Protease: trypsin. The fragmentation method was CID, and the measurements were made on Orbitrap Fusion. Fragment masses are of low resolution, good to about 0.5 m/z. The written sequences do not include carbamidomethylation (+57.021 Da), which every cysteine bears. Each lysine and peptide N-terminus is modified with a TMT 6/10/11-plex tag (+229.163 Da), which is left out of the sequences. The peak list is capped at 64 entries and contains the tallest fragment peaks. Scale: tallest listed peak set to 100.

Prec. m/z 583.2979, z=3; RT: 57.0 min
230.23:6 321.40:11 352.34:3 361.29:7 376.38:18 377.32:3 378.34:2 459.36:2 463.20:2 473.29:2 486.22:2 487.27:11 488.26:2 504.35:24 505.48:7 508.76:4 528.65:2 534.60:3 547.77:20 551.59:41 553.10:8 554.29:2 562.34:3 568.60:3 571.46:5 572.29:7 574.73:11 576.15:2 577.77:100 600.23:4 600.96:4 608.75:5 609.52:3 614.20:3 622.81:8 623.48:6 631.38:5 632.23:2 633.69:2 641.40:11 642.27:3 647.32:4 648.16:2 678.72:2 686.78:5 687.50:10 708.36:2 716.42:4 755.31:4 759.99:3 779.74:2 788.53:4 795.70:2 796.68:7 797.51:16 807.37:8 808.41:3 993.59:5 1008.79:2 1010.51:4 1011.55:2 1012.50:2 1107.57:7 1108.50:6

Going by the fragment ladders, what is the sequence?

Precursor at m/z 583.2979 and 3+, hence neutral mass 1746.872 Da.

y series, C-terminal end first, starting from the mass of water plus a proton (19.018):
y1 376.38: +357.36 = K(+229.16)
y2 504.35: +127.97 = Q
y3 641.40: +137.05 = H
Difference between MH+ and the last y ion: 1106.48 = a stretch of undetermined residues

In the b series, reading runs from the N-terminus and begins at a proton (1.007):
b 487.27: +486.26 = a gap that could be A + W, or C(+57.02) + P, or E + Q, or R + T, after taking off the terminal +229.16
b 647.32: +160.05 = C(+57.02)
b 807.37: +160.05 = C(+57.02)
b 993.59: +186.22 = W
b 1107.57: +113.98 = N
Last b ion to whole peptide (MH+, less water): 622.30 = a stretch of undetermined residues

Putting the steps together: {486.26}CCWNHQK. This is not a full sequence.

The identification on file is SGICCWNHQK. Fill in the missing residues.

486.26 = (+229.16)-SGI (calculated 486.300)
Total: 1746.870 Da calculated, 1746.872 Da from the precursor.

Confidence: 0.99
Marked peaks: [(551.59, "y6++"), (504.35, "y2+"), (376.38, "y1+"), (321.40, "y3++"), (487.27, "b3+"), (641.40, "y3+"), (807.37, "b5+"), (1107.57, "b7+"), (505.48, "y2+ isotope"), (631.38, "y7++"), (686.78, "b9++"), (993.59, "b6+"), (647.32, "b4+"), (716.42, "y9++"), (642.27, "y3+ isotope"), (808.41, "b5+ isotope"), (377.32, "y1+ isotope"), (648.16, "b4+ isotope"), (459.36, "a3+")]